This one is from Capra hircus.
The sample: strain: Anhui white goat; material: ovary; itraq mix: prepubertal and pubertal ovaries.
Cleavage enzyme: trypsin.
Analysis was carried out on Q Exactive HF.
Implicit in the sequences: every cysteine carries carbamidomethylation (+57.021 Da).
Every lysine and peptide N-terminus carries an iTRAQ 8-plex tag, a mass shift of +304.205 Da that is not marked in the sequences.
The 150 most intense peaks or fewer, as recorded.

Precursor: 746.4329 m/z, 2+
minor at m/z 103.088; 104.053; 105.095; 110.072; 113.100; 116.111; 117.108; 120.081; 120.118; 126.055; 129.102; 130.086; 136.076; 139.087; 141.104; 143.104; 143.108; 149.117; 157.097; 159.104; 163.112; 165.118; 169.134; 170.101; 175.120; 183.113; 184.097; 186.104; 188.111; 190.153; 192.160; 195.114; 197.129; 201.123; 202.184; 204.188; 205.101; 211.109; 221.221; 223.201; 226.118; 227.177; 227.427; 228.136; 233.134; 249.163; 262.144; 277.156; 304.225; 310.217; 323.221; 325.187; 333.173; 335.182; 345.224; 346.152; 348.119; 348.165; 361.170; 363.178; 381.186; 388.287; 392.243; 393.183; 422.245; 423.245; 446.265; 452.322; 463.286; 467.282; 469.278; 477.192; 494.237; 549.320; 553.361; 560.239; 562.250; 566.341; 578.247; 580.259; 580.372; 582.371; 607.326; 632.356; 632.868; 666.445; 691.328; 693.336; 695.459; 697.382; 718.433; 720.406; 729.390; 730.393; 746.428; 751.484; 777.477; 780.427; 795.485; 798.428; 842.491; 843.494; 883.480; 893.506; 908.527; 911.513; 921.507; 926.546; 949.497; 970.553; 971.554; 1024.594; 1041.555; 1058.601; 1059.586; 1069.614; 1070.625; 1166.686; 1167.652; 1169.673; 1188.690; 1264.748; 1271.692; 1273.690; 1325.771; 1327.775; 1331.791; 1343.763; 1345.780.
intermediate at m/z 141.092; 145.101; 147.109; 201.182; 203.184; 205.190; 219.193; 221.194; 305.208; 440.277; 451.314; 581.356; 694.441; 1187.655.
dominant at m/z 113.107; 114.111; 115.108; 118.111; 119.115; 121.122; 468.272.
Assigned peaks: 119.115 is reporter; 118.111 is reporter; 114.111 is reporter; 121.122 is reporter; 113.107 is reporter; 115.108 is reporter; 468.272 is b1; 581.356 is b2; 451.314 is y1; 440.277 is a1; 305.208 is whole tag; 694.441 is b3; 798.428 is y4; 553.361 is a2; 777.477 is b4-H2O; 566.341 is y2; 911.513 is y5; 1041.555 is b6; 1024.594 is y6; 795.485 is b4; 697.382 is y3; 666.445 is a3; 136.076 is Imm-Y; 120.118 is reporter; 104.053 is Imm-M; 469.278 is b1 M+1; 908.527 is b5-H2O; 116.111 is reporter; 117.108 is reporter; 452.322 is y1 M+1; 348.119 is int TMD; 549.320 is y2-NH3; 893.506 is y5-H2O; 780.427 is y4-H2O
Call: YLLTMDK 99%
Modifications: only the fixed ones | Elemental formula: C54[13C]14H114N14[15N]2O18S | Share of listed intensity explained: 66% | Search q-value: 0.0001 | Precursor neutral mass: 1490.851 Da | Residues the ladder does not order: none